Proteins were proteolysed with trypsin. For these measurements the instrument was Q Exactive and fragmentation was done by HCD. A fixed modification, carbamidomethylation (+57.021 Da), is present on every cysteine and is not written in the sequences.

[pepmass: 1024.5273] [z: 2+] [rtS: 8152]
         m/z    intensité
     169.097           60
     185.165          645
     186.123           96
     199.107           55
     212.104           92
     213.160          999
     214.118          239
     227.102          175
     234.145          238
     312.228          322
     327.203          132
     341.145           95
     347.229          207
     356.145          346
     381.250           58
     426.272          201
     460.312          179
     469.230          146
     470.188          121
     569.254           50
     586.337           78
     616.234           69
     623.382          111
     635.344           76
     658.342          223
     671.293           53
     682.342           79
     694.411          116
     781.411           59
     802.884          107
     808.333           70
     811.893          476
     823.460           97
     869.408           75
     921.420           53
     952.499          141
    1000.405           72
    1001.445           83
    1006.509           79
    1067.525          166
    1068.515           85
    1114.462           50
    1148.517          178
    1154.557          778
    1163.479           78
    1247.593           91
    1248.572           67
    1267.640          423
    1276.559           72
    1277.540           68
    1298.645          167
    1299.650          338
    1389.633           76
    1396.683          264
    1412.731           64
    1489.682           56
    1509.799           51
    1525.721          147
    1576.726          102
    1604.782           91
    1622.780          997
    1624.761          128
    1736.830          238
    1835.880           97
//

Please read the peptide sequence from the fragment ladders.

For precursor m/z 1024.5273 and charge 2+: neutral mass 2047.040 Da.

y series, reading in from the C-terminus, initial value water plus a proton (19.018):
y2 234.145: +215.127 = possibly K + S
y3 347.229: +113.084 = L/I
y4 460.312: +113.083 = L/I
y5 623.382: +163.070 = Y
y6 694.411: +71.029 = A
y7 823.460: +129.049 = E
y8 952.499: +129.039 = E
y9 1067.525: +115.026 = D
y10 1154.557: +87.032 = S
y11 1267.640: +113.083 = L/I
y12 1396.683: +129.043 = E
y13 1525.721: +129.038 = E
y14 1622.780: +97.059 = P
y15 1736.830: +114.050 = N
y16 1835.880: +99.050 = V
Beyond the last y ion, up to the whole peptide (MH+): 212.17 = possibly L/I + V

b ladder as read from the N-terminus, with a proton (1.007) as the base:
b2 213.160: +212.153 = possibly L/I + V
b3 312.228: +99.068 = V
b4 426.272: +114.044 = N
b? 781.411: +355.139 = a gap (residues unknown)

These singly charged ions give only part of the sequence: [gap 212.153]VNPEELSDEEAYLL[gap 215.127]. I and L are not distinguished.

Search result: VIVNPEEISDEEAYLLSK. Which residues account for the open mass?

VI accounts for the 212.153 gap (calc. 212.152).
SK accounts for the 215.127 gap (calc. 215.127).
The peptide's calculated mass is 2047.036 Da.

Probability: 99%
Assignments: [(185.165, "a2"), (186.123, "int. VN-28"), (199.107, "int. PE-28"), (212.104, "int. NP"), (213.160, "b2"), (214.118, "int. VN"), (227.102, "int. PE"), (234.145, "y2"), (312.228, "b3"), (327.203, "int. IVN"), (341.145, "int. NPE"), (347.229, "y3"), (356.145, "int. PEE"), (426.272, "b4"), (460.312, "y4"), (469.230, "int. PEEI"), (470.188, "int. NPEE"), (623.382, "y5"), (635.344, "b6-17"), (671.293, "int. PEEISD"), (694.411, "y6"), (781.411, "b7"), (802.884, "y14-18^2"), (811.893, "y14^2"), (823.460, "y7"), (952.499, "y8"), (1067.525, "y9"), (1154.557, "y10"), (1267.640, "y11"), (1396.683, "y12"), (1525.721, "y13"), (1604.782, "y14-18"), (1622.780, "y14"), (1736.830, "y15"), (1835.880, "y16")]